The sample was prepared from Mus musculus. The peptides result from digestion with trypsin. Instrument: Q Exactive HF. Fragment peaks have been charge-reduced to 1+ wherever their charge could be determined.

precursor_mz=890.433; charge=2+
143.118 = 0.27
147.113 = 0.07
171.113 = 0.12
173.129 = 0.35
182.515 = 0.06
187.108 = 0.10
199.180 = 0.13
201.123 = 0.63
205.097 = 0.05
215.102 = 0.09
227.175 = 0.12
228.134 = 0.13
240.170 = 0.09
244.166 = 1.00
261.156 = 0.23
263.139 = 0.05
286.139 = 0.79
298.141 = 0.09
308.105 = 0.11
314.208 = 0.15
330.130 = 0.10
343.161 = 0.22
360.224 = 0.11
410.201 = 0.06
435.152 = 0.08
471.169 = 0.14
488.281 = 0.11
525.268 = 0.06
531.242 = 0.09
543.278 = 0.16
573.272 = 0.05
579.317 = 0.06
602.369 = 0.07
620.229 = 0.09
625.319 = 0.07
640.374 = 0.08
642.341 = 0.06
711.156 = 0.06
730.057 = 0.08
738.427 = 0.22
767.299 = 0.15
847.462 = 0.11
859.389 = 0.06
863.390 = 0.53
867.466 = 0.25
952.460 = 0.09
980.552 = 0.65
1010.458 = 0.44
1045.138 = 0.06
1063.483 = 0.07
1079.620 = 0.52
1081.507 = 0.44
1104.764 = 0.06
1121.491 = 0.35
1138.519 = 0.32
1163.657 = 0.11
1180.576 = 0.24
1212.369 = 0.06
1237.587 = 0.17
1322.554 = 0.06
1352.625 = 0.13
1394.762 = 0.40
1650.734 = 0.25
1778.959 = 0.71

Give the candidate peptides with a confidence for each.
  SLLNDVQFGQFGDDPK (0.99)

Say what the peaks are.
147.113 (y1), 173.129 (a2), 201.123 (b2), 244.166 (y2), 314.208 (b3), 343.161 (int LND), 435.152 (int FGDD), 525.268 (b5-H2O), 531.242 (y5), 543.278 (b5), 625.319 (b6-NH3), 642.341 (b6), 863.390 (y8), 1010.458 (y9), 1121.491 (y10-NH3), 1138.519 (y10), 1237.587 (y11), 1352.625 (y12)

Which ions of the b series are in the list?
b2, b3, b5 and b6.

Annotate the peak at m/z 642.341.
m/z 642.341: b6, the first 6 residues (SLLNDV), charge 1+.

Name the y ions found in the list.
y1, y2, y5, y8, y9, y10, y11 and y12.